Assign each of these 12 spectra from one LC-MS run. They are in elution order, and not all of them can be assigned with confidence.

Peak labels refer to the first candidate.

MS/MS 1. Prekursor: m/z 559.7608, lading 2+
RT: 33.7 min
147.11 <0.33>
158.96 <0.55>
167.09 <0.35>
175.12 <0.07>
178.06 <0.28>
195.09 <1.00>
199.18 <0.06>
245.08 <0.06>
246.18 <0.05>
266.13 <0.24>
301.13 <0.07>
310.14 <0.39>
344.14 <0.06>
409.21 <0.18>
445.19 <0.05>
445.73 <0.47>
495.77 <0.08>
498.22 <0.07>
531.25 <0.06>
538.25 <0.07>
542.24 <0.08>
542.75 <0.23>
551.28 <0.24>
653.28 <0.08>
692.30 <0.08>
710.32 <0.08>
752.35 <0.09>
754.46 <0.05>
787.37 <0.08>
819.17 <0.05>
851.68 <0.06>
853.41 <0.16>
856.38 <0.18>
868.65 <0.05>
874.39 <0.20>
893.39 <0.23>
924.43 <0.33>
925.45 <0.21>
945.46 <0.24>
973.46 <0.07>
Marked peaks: 147.11 y1, 167.09 a2, 195.09 b2, 245.08 int DE, 266.13 b3, 310.14 y2, 344.14 int VDE, 409.21 y3, 445.19 int TVDE, 531.25 y9²⁺, 538.25 y4, 653.28 y5, 692.30 b7-H2O, 710.32 b7, 752.35 y6, 853.41 y7, 924.43 y8
Sequence: GHATVDEVM(+31.99)K [0.90]
Intensity explained: 50%; Order not fixed by the main ion series: none

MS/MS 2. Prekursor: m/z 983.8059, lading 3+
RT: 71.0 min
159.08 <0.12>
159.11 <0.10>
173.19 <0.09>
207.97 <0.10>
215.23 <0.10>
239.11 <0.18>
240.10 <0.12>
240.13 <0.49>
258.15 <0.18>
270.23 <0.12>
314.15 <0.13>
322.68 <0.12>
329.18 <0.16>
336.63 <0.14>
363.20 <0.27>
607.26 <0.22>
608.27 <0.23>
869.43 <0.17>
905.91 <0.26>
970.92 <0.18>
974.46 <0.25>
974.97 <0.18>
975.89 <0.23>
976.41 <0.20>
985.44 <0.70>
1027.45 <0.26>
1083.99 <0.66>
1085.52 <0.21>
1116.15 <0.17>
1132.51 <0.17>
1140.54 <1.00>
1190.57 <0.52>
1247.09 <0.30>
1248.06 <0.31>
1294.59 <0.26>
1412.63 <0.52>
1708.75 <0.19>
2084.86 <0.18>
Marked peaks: 159.08 b2, 240.13 b3-H2O, 258.15 b3, 314.15 int AQN, 329.18 b4, 363.20 y3, 607.26 y5, 905.91 y16²⁺, 1027.45 y18²⁺, 1083.99 y19²⁺, 1140.54 y20²⁺, 1247.09 y22²⁺, 1294.59 y12
Sequence: ASVAQNVILNETK(+57.02)DDATGNKTDEDSTR [0.35]

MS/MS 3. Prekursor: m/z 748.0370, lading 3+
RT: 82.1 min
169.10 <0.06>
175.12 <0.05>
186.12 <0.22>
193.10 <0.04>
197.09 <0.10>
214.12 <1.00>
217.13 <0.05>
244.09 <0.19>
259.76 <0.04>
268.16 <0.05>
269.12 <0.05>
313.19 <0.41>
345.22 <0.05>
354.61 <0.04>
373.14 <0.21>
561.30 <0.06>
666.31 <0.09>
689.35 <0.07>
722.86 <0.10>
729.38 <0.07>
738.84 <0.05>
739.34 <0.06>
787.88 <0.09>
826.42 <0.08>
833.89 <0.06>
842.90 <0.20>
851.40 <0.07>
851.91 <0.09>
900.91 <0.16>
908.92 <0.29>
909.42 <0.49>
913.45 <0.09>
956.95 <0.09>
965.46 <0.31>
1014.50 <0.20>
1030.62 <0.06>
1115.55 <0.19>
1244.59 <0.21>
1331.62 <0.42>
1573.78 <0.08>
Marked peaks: 175.12 y1, 186.12 a2, 197.09 b2-NH3, 214.12 b2, 244.09 int N(+0.98)Q, 313.19 b3, 345.22 y3, 373.14 int N(+0.98)QE, 561.30 y5, 666.31 y12²⁺, 689.35 y6, 722.86 y13²⁺, 826.42 y7, 842.90 y15-NH3²⁺, 851.40 y15²⁺, 851.91 y15²⁺ 13C, 908.92 y16²⁺, 909.42 y16²⁺ 13C, 913.45 y8, 956.95 y17-NH3²⁺, 965.46 y17²⁺, 1014.50 y9, 1115.55 y10, 1244.59 y11, 1331.62 y12
Sequence: VNVLN(+0.98)QEISETTSHQSEGIR [0.90] or VNVLNQ(+0.98)EISETTSHQSEGIR [0.05]
Intensity explained: 85%; Organism: Bdellovibrio bacteriovorus; Order not fixed by the main ion series: V1-N2, Q6-E7, S16-E17, G18-I19

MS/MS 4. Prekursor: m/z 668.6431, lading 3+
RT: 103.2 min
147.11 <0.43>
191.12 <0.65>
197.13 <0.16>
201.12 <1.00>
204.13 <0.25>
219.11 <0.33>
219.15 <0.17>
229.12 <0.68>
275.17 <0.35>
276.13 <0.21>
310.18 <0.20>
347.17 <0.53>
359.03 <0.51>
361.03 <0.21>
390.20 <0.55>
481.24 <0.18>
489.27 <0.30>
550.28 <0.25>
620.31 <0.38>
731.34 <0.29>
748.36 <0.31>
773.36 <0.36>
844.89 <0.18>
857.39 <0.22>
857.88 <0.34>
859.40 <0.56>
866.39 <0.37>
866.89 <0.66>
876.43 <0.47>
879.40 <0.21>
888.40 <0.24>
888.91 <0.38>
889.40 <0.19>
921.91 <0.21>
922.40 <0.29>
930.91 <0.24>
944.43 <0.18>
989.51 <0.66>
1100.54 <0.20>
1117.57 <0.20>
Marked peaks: 147.11 y1, 201.12 a2, 229.12 b2, 310.18 y2, 879.40 y16-H2O²⁺, 888.40 y16²⁺, 888.91 y16²⁺ 13C, 944.43 y17-NH3²⁺
Sequence: VEADLNGTPIEVETTSYK plus a calcium ion in place of two protons (+37.947 Da), site not determined [0.25]

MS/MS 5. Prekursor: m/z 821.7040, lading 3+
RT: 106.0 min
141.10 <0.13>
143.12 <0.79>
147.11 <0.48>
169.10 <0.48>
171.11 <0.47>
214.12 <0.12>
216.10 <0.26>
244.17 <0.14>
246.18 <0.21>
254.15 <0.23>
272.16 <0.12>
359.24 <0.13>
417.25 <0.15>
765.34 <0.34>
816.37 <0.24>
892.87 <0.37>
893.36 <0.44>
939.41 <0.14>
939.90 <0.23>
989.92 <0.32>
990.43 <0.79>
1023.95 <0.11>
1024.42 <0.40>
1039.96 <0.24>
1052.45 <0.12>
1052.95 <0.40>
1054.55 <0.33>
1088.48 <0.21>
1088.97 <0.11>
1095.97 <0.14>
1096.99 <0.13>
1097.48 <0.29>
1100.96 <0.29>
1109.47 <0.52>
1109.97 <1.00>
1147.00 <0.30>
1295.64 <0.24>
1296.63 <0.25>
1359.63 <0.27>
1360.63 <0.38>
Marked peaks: 143.12 a2, 147.11 y1, 171.11 b2, 244.17 a3, 246.18 y2, 254.15 b3-H2O, 272.16 b3, 417.25 y4, 892.87 b16²⁺, 939.41 y16²⁺, 939.90 y16²⁺ 13C, 989.92 y17²⁺, 1023.95 b18²⁺, 1052.45 b19²⁺, 1100.96 b20-NH3²⁺, 1109.47 b20²⁺, 1109.97 b20²⁺ 13C, 1147.00 y20²⁺
Sequence: GLTNVTVGYHMSPEMEVYGNVK with a calcium ion in place of two protons (+37.947 Da) (unlocalised) [0.40]

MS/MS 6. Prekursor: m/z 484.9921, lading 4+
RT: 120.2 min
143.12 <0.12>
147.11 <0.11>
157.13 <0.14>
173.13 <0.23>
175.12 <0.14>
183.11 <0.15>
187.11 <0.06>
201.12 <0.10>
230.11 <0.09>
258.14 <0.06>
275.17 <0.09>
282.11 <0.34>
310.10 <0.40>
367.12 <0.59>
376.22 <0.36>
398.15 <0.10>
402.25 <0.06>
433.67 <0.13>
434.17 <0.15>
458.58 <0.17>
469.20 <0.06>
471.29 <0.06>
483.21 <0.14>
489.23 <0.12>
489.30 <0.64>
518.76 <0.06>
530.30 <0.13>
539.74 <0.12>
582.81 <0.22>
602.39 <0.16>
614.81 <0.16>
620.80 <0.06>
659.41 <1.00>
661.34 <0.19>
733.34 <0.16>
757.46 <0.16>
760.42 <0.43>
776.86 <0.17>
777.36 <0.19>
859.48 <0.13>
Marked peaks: 157.13 a2, 175.12 y1, 402.25 y3, 530.30 y4, 661.34 y5, 733.34 y12²⁺, 760.42 y6, 776.86 y13²⁺, 777.36 y13²⁺ 13C, 859.48 y7
Sequence: IASLSPEDQVVVMQNLR, carrying a calcium ion in place of two protons (+37.947 Da) at an undetermined site [0.90]
Organism: Bdellovibrio bacteriovorus

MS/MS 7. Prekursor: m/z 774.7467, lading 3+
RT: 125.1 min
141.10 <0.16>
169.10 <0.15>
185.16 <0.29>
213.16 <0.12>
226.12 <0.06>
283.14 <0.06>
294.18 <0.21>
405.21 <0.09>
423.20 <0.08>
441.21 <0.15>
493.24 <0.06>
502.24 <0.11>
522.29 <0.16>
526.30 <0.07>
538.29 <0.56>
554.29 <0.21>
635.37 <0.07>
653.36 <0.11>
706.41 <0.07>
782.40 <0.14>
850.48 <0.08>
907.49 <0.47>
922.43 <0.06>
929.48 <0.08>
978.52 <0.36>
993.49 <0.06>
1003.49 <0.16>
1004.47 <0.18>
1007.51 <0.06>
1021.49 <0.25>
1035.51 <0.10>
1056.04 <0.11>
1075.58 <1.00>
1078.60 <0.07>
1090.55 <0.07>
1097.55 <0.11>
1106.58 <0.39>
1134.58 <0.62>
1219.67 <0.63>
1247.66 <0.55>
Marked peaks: 141.10 int PA-CO, 169.10 int PA, 185.16 a2, 213.16 b2, 226.12 int PAG, 283.14 int PAGG, 294.18 y2, 405.21 y3-H2O, 441.21 int PAGGSA, 522.29 y4, 538.29 y11²⁺, 635.37 y5, 706.41 y6, 850.48 y8, 907.49 y9, 978.52 y10, 993.49 a9, 1003.49 b9-H2O, 1004.47 b9-NH3, 1021.49 b9, 1075.58 y11, 1106.58 a10, 1134.58 b10, 1219.67 a11, 1247.66 b11
Sequence: LVNENVQTTLIPAGGSAIVEFK and a sodium ion in place of a proton (+21.982 Da), position not fixed by the fragments [0.90]
Organism: Bdellovibrio bacteriovorus

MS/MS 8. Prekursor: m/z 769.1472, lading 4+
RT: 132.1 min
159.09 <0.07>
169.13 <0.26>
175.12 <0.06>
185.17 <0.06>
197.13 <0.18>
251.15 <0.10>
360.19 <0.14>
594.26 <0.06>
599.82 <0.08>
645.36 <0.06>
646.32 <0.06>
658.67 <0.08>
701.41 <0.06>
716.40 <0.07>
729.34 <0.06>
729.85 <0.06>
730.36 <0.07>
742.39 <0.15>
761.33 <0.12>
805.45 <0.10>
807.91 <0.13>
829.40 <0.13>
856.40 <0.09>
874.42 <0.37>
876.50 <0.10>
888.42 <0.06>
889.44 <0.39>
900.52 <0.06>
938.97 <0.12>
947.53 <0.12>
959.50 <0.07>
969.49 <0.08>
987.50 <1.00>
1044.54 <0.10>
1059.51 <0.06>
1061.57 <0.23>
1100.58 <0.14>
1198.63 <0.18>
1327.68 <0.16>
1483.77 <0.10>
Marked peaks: 159.09 immonium W, 169.13 int PV-CO, 175.12 y1, 197.13 int PV, 360.19 int PVY, 599.82 y10²⁺, 658.67 y17³⁺, 701.41 y5-NH3, 742.39 y13²⁺, 761.33 b7, 805.45 y6, 807.91 y14²⁺, 856.40 b8-H2O, 874.42 b8, 876.50 y7, 889.44 y15²⁺, 938.97 y16²⁺, 947.53 y8, 969.49 b9-H2O, 987.50 b9, 1044.54 y9-NH3, 1061.57 y9, 1100.58 b10, 1198.63 y10, 1327.68 y11, 1483.77 y13
Sequence: VKDDSESLLLPVYMGVEHNAASW(+31.99)LVLR [0.85]
Intensity explained: 82%; Organism: Bdellovibrio bacteriovorus; Order not fixed by the main ion series: V1-S7, G15-V16, S22-L26

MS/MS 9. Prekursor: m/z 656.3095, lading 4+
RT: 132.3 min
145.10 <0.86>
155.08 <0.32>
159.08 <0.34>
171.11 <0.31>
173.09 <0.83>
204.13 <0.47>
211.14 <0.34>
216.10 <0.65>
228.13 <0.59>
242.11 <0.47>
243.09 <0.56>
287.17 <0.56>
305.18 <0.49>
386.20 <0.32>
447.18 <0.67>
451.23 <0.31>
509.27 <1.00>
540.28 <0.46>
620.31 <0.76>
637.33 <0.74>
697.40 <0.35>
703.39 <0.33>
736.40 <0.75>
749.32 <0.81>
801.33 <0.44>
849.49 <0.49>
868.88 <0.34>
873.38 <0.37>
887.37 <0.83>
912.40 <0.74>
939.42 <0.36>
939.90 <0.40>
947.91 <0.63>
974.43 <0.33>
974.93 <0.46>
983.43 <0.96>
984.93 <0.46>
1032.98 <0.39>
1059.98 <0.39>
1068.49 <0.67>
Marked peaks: 145.10 a2, 155.08 b2-H2O, 159.08 int SA, 171.11 int VA, 173.09 b2, 204.13 y2, 216.10 int SAG, 228.13 int VQ, 242.11 b3-H2O, 287.17 y3-H2O, 305.18 y3, 509.27 y5, 540.28 b7-H2O, 620.31 y6-NH3, 637.33 y6, 736.40 y7, 849.49 y8, 868.88 y15²⁺, 912.40 y16²⁺, 947.91 y17²⁺, 974.43 y18-H2O²⁺, 974.93 y18-NH3²⁺, 983.43 y18²⁺, 1032.98 y19²⁺, 1059.98 y20-NH3²⁺, 1068.49 y20²⁺
Sequence: ATSAGVAVAASNGTWDFELVQGFTGK + a calcium ion in place of two protons (+37.947 Da) (site open) [0.90]
Organism: Bdellovibrio bacteriovorus

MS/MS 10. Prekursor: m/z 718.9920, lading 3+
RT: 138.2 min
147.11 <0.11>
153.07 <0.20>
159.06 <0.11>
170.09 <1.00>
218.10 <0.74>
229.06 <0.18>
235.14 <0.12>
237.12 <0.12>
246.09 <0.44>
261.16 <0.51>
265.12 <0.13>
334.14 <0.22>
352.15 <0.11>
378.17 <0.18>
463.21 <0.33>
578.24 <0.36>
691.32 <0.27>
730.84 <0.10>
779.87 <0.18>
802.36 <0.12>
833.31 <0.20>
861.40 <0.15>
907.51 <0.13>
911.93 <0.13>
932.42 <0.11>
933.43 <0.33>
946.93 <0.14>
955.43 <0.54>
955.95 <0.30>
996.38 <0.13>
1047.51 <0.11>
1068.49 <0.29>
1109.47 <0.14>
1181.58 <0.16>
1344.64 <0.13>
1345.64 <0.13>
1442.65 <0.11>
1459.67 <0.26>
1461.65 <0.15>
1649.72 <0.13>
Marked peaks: 147.11 y1, 218.10 a2, 229.06 b2-NH3, 237.12 int TY-CO, 246.09 b2, 261.16 y2, 265.12 int TY, 334.14 int STY-H2O, 352.15 int STY, 463.21 y4, 578.24 y5, 691.32 y6, 779.87 y13²⁺, 802.36 y7-NH3, 833.31 b7, 861.40 y14²⁺, 911.93 y15²⁺, 933.43 y8, 946.93 y16-NH3²⁺, 996.38 b8, 1109.47 b9, 1442.65 y12-NH3, 1459.67 y12
Sequence: NMSTYVDYIINQIDSDNK with a sodium ion in place of a proton (+21.982 Da) (unlocalised) [0.90]
Organism: Escherichia coli

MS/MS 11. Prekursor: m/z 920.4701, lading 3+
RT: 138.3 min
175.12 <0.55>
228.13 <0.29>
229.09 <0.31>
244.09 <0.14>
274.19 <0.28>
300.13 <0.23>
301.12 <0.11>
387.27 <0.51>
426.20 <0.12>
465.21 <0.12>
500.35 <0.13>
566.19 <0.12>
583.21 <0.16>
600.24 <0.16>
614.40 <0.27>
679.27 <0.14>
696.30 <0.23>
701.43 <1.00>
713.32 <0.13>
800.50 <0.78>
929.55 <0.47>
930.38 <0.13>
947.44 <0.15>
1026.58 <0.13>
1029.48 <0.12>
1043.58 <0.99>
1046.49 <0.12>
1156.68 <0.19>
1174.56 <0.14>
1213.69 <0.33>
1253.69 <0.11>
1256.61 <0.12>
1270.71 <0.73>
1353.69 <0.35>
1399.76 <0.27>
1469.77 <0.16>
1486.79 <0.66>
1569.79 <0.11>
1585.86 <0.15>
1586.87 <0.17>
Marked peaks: 175.12 y1, 228.13 int VQ, 229.09 b2, 244.09 int NE, 274.19 y2, 300.13 b3, 301.12 int NAN(+0.98), 387.27 y3, 500.35 y4, 583.21 b6-NH3, 600.24 b6, 614.40 y5, 696.30 b7-NH3, 701.43 y6, 713.32 b7, 800.50 y7, 929.55 y8, 1043.58 y9, 1046.49 b10, 1174.56 b11, 1213.69 y11, 1253.69 y12-NH3, 1270.71 y12, 1399.76 y13, 1469.77 y14-NH3, 1486.79 y14, 1585.86 y15, 1586.87 y15 13C
Sequence: NNAN(+0.98)NAISFVQVSEGGLNEVSNILVR [0.55] or NNANN(+0.98)AISFVQVSEGGLNEVSNILVR [0.35]

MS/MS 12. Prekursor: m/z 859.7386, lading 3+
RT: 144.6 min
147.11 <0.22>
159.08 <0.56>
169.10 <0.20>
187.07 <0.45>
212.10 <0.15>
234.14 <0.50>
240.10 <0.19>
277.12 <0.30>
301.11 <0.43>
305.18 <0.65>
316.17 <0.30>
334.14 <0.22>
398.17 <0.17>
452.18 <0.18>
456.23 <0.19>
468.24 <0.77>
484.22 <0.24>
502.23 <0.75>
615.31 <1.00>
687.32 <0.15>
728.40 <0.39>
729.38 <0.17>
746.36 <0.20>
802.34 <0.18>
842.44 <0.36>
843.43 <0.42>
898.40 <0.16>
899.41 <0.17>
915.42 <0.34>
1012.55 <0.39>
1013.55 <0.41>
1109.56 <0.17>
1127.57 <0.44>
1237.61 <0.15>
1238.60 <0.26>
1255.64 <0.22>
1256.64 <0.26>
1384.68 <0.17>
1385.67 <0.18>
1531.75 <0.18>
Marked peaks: 147.11 y1, 159.08 a2, 169.10 int PA, 187.07 b2, 212.10 int NP, 234.14 y2, 277.12 int FE, 301.11 b3, 305.18 y3, 316.17 int PAF, 334.14 int FAD, 398.17 b4, 452.18 b5-NH3, 468.24 y4, 502.23 int PAFAD, 615.31 y5, 687.32 b7, 728.40 y6, 802.34 b8, 842.44 y7, 898.40 b9-NH3, 899.41 b9-NH3 13C, 915.42 b9, 1012.55 y9, 1109.56 y10-H2O, 1127.57 y10, 1237.61 y11-H2O, 1238.60 y11-NH3, 1255.64 y11, 1256.64 y11 13C, 1384.68 y12, 1385.67 y12 13C, 1531.75 y13
Sequence: DANPAFADLMFEQN(+0.98)GLNLFYASK [0.95]
Intensity explained: 86%; Organism: Bdellovibrio bacteriovorus; Order not fixed by the main ion series: D1-A2, A5-A7, G15-L16

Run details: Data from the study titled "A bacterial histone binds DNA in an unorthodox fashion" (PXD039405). Whole cell extracts or sucrose-gradient fractions digested with LysC/trypsin (iST PreOmics kit); nano-LC C18 with DMSO/formic acid gradients; data-dependent positive mode on Q Exactive (HCD) or LTQ Orbitrap Velos (CID); MaxQuant label-free quantification. Sample conditions: organism: Bdellovibrio bacteriovorus; material: cells; extract: whole cell extract; method: Q Exactive, HCD, 120 min gradient. Enzyme: trypsin. Fragmentation = HCD.